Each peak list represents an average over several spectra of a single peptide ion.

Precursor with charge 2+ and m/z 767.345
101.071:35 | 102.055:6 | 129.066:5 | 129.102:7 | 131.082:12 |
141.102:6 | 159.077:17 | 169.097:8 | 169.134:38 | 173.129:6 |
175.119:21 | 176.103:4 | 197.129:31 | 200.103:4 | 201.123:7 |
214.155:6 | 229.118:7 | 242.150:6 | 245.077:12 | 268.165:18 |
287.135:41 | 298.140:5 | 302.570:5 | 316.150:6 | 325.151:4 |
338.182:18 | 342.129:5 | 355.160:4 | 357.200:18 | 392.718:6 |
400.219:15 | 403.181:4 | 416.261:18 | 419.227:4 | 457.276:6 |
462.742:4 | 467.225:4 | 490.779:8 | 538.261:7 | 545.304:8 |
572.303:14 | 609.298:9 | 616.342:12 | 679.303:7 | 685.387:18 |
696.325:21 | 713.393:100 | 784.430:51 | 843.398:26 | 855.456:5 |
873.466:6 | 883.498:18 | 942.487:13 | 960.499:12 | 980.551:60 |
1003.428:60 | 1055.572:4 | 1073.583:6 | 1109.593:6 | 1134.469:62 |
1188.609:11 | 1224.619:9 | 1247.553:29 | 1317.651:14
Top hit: SAQLMC[Carbamidomethyl]FSAAEYR
Confidence: high, 99%
Other possibilities: nothing close
Modified residues: carbamidomethylation on C6 | Formula: C65H100N18O21S2 | Matched intensity: 38% | Stretches of unproven order: S1-A2
What each peak is:
101.071	Q immonium
102.055	E immonium
131.082	a2
159.077	b2
175.119	y1
287.135	b3
338.182	y2
400.219	b4
467.225	y3
538.261	y4
609.298	y5
679.303	y6-17
696.325	y6
843.398	y7
1003.428	y8
1134.469	y9
1247.553	y10

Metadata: In terms of species, the sample is from Escherichia coli. Peptide fragmentation: HCD.